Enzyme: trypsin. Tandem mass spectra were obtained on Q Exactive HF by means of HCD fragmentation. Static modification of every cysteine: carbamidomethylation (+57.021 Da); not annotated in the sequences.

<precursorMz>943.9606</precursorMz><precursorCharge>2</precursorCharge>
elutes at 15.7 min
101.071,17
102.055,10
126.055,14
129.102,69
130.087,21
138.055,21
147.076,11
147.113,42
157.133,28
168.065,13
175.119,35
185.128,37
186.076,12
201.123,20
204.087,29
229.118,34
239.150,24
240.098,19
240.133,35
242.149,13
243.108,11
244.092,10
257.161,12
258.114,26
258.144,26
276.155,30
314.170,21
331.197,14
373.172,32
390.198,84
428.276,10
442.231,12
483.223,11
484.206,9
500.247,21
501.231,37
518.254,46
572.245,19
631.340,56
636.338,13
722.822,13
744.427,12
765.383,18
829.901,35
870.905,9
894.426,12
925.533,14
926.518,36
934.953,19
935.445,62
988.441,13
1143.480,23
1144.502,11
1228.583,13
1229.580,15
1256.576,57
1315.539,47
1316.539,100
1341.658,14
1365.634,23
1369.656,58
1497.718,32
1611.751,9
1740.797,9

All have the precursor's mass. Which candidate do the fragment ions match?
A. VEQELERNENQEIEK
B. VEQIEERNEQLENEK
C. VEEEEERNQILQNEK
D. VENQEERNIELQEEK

Which one? C, VEEEEERNQILQNEK. Match counts for b and y ions: 9 for A, 10 for B, 19 for C and 8 for D.

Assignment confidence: confident
Interpreted peaks:
390.20  y3
129.10  y1-H2O
935.45  precursor-NH3 2+
1369.66  b11
1256.58  b10
631.34  y5
518.25  y4
147.11  y1
501.23  y4-NH3
829.90  y13 2+
229.12  b2
1497.72  b12
373.17  y3-NH3
276.16  y2
258.14  y2-H2O
1143.48  b9
500.25  y4-H2O
130.09  y1-NH3
201.12  a2
572.25  b9 2+
934.95  precursor-H2O 2+
765.38  y12 2+
101.07  immonium Q
1229.58  a10 iso1
1341.66  a11
1228.58  a10
242.15  internal-QI
636.34  y10 2+
744.43  y6
894.43  y14 2+
243.11  internal-NQ
102.06  immonium E
244.09  internal-NE
870.91  b14 2+
1740.80  b14
1611.75  b13